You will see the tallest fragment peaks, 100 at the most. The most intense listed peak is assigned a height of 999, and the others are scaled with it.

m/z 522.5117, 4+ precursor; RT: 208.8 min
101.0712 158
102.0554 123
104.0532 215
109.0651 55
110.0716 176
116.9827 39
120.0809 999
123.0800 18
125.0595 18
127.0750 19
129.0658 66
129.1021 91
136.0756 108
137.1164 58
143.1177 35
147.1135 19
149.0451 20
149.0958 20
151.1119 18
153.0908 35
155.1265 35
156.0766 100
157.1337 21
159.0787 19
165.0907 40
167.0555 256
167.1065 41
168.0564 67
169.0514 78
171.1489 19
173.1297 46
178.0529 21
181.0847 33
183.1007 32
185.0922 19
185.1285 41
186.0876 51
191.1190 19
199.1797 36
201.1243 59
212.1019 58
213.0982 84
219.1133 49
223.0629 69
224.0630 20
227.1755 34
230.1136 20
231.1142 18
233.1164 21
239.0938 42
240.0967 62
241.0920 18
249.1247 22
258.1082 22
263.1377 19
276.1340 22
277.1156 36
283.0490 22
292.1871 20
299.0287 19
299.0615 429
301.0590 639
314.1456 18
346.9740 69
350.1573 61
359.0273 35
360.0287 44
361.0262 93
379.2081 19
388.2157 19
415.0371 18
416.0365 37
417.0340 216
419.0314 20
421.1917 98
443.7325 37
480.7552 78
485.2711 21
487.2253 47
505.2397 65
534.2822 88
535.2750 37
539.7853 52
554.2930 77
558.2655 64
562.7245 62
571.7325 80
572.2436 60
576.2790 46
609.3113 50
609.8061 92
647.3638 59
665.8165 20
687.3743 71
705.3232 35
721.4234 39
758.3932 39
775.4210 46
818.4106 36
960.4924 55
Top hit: AGTFQAFEQFGQQLLAHGH
Certainty: near certain, 99%
Modified residues: none
Elemental formula: C95H135N27O27
Precursor error: +7.5 ppm
Intensity explained: 39%
Bond coverage: 13 of 18
Protein's organism: Homo sapiens
Peak annotations: {"a2": 101.0712, "imm E": 102.0554, "imm H": 110.0716, "imm F": 120.0809, "b2": 129.0658, "y1": 156.0766, "b3-H2O": 212.1019, "y2": 213.0982, "b3": 230.1136, "internal GQQ": 314.1456, "y3": 350.1573, "internal LAHG": 379.2081, "y7^2+": 388.2157, "y4": 421.1917, "y8-NH3^2+": 443.7325, "y9^2+": 480.7552, "b5-H2O": 487.2253, "b5": 505.2397, "y5": 534.2822, "y10^2+": 554.2930, "b6-H2O": 558.2655, "b6": 576.2790, "y11-NH3^2+": 609.8061, "y6": 647.3638, "y7-NH3": 758.3932, "y7": 775.4210, "y9": 960.4924}

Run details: The sample was taken from Homo sapiens. Sample details: material: breast tumour tissue (FFPE) spiked with super-SILAC mix. Precursors were fragmented using HCD.